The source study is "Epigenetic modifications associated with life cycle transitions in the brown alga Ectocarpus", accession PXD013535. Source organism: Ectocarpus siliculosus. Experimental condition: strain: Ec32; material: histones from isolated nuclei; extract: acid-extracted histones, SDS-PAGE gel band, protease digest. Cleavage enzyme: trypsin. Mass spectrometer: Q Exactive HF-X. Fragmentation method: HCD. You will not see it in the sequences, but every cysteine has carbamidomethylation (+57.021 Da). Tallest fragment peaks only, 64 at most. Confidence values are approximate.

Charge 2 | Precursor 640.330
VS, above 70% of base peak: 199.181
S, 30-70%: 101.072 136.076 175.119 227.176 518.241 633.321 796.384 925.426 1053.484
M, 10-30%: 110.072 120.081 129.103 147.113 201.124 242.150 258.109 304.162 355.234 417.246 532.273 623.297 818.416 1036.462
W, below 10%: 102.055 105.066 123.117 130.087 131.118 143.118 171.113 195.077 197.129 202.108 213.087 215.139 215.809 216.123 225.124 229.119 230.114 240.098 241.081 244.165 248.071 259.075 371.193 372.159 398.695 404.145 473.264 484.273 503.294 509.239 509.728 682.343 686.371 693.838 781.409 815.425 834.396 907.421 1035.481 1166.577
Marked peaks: 175.12: y(1); 304.16: y(2); 417.25: y(3); 532.27: y(4); 633.32: y(5); 796.38: y(6); 398.70: y(6) 2+; 925.43: y(7); 1053.48: y(8); 1166.58: y(9); 227.18: b(2); 355.23: b(3); 484.27: b(4); 907.42: y(7)-H2O; 1035.48: y(8)-H2O; 1036.46: y(8)-NH3; 518.24: y(8)-H2O 2+; 199.18: a(2); 201.12: DI-CO internal; 229.12: DI internal; 230.11: QE-CO internal; 240.10: QE-H2O internal; 242.15: LQ internal; 258.11: QE internal; 371.19: LQE internal; 101.07: immonium Q; 102.06: immonium E; 136.08: immonium Y
Shortlist:
1. LLQEYTDIER (99%)
Chemical formula: C56H90N14O20 | Calculated mass: 1278.6456 Da | Intensity explained: 73% | Cleavages seen: 9 of 9 | Organism: Ectocarpus siliculosus | Neutral mass: 1278.645 Da | Stretches of unproven order: none